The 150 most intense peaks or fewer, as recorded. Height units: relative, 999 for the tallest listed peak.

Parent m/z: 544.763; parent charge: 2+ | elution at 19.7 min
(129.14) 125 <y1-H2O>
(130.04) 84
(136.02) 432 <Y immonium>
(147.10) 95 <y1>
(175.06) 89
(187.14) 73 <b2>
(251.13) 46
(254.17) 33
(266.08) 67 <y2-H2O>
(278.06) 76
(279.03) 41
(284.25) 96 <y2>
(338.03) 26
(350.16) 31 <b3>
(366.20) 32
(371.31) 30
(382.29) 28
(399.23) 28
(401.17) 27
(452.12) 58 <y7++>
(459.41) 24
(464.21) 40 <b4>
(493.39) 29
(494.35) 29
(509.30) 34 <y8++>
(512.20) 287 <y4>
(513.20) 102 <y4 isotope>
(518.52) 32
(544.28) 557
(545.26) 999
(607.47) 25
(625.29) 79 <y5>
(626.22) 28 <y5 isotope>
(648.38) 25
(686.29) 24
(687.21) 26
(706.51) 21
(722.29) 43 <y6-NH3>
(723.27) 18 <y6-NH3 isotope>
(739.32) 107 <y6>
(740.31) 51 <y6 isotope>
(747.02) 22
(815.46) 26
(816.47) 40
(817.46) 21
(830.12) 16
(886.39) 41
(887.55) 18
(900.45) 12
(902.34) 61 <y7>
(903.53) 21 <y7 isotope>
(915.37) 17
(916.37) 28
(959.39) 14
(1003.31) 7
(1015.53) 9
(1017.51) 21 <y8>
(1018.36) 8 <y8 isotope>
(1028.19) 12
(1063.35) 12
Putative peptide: ADYNLPMHK, very strong
Mods: none
Formula: C48H73N13O14S
Monoisotopic mass: 1087.5121 Da
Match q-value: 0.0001

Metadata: The sample is from Xenopus laevis. Sample details: material: egg extract; extract: biotinylated H3.3 N-terminal tail peptide pull-down, streptavidin beads. Digestion was done with trypsin. Peptides were fragmented with HCD and the spectra were recorded on Orbitrap Fusion. Low-resolution MS/MS; allow 0.5 m/z on fragment masses.